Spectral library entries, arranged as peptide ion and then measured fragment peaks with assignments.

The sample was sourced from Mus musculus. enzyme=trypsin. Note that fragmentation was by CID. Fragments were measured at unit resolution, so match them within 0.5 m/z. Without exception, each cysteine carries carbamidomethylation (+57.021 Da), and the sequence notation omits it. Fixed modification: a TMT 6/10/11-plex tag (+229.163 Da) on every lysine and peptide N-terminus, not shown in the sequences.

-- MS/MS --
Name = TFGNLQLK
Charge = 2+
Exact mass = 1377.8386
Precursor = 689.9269
     Mass         I annotation
   230.14        11
   287.22         3
   303.24         3        a1
   331.27        13        b1
   376.27        33        y1
   460.19         3    b2-H2O
   478.29         9        b2
   489.31        16        y2
   491.27         6
   535.28         6        b3
   548.18         5
   594.64         3
   595.36         3
   600.32         4    y3-NH3
   611.50         3
   612.64         2
   617.34        19        y3
   621.07         3
   637.12         7
   639.51         6
   648.03         3
   649.50        19
   654.06         8
   654.75        71
   656.08         5
   657.74         3
   659.51         6
   661.20         4
   663.30         4
   663.98         3
   667.14         5
   667.94        18
   668.94         7
   669.70         7
   672.23        15
   673.79         4
   674.77         7
   677.72         4
   678.81         5
   681.08       100   p-H2O++
   682.17         3
   683.95         3
   695.66         3
   725.00         3
   730.39         9        y4
   734.31         6
   760.56         4
   762.36        17        b5
   827.44         3    y5-NH3
   837.18         6
   844.46         7        y5
   890.31        20        b6
   891.17         3 b6 isotope
   901.49        19        y6
  1003.54        28        b7
  1021.69         3
  1048.55        31        y7
  1149.73        20
  1203.58         3
  1220.59        16
  1221.58        29
  1222.54         9
  1223.60        17
  1224.64        25
Confidence: 99%

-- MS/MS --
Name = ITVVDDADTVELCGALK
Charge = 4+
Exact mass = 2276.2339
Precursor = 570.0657
     Mass         I annotation
   175.05         8
   245.17         9      y2++
   274.11        17
   372.13         8
   375.16        10
   376.31       100        y1
   387.17        31
   389.26         8      y5++
   400.35         9
   407.32        14
   436.76         9
   445.56        10
   448.64        30
   457.20         7
   472.12        28
   472.94        10
   480.53         6
   489.21        35        y2
   490.23         7 y2 isotope
   500.20        38
   510.14        26
   511.01         6
   513.01        44
   526.13         8
   529.17         7
   536.87         9
   542.08        12
   543.24        20        b3
   548.40        11
   552.16        16
   554.12         6
   559.72        37      y8++
   561.04        44
   564.19        13
   580.16        21      b9++
   590.94        43
   596.89        23
   605.16        88
   610.24        15      y9++
   617.25         6        y4
   620.74        20 b10-H2O++
   628.56        56
   629.61        20
   634.67        74
   642.21        11        b4
   661.67        48
   667.81        40     y10++
   685.21        31 b11-H2O++
   693.94         7
   703.42         7     y11++
   709.69         7
   718.27        51
   749.18        30
   750.65        14     b12++
   759.22         8    y5-H2O
   767.68        45
   813.29        19
   818.18         9     y13++
   850.18        11
   859.24         6
   885.78        25
   886.77         6
   894.94        39     b15++
   896.17        11
Confidence: 99%